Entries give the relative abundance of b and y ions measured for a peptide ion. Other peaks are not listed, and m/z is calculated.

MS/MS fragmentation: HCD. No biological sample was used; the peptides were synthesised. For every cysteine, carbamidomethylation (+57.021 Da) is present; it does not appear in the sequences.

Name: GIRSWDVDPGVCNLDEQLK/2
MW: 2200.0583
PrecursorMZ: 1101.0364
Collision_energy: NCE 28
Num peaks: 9
517.298 8 y4
715.352 17 b6
814.421 8 b7
929.448 100 b8
971.442 4 b17++
1019.483 8 y8
1027.984 8 b18++
1182.590 4 b11
1272.625 62 y11

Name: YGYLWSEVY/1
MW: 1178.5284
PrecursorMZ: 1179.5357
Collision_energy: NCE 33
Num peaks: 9
182.081 5 y1
221.092 15 b2
281.150 6 y2
384.155 100 b3
497.239 20 b4
683.319 27 b5
770.351 15 b6
899.393 12 b7
998.462 6 b8

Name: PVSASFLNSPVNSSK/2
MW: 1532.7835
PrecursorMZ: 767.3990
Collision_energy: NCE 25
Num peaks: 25
147.113 4 y1
197.128 46 b2
234.145 7 y2
284.160 27 b3
321.177 11 y3
355.198 16 b4
435.220 13 y4
442.230 14 b5
589.298 13 b6
631.341 34 y6
669.338 7 y13++
702.382 14 b7
718.373 30 y7
718.873 2 y14++
816.425 7 b8
832.416 60 y8
903.457 9 b9
945.500 48 y9
1092.568 36 y10
1099.578 2 b11
1179.600 51 y11
1213.621 2 b12
1250.638 26 y12
1337.670 100 y13
1436.738 10 y14

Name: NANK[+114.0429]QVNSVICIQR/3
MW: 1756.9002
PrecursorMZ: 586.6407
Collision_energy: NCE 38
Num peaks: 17
175.119 20 y1
186.087 15 b2
271.638 2 b4++
300.130 3 b3
303.178 10 y2
345.192 2 y5++
416.262 20 y3
542.268 5 b4
576.292 67 y4
670.327 4 b5
689.376 100 y5
769.395 5 b6
788.445 20 y6
875.477 31 y7
989.520 22 y8
1088.588 6 y9
1216.647 3 y10

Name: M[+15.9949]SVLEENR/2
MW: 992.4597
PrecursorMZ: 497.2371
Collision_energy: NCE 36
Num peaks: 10
175.119 12 y1
235.075 30 b2
289.162 26 y2
330.669 3 y5++
334.143 22 b3
418.204 26 y3
547.247 53 y4
660.331 100 y5
759.400 37 y6
846.432 25 y7

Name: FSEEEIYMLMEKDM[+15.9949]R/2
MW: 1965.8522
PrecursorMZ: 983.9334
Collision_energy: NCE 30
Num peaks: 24
175.119 8 y1
235.108 18 b2
322.154 97 y2
364.150 15 b3
437.181 23 y3
493.193 26 b4
565.276 23 y4
622.235 46 b5
673.319 8 y10++
694.319 31 y5
735.320 26 b6
802.362 10 y12++
825.359 64 y6
866.883 5 y13++
898.383 21 b7
910.399 8 y14++
938.443 56 y7
1029.423 8 b8
1069.484 64 y8
1232.547 100 y9
1345.631 31 y10
1474.674 10 y11
1603.716 5 y12
1645.712 21 b13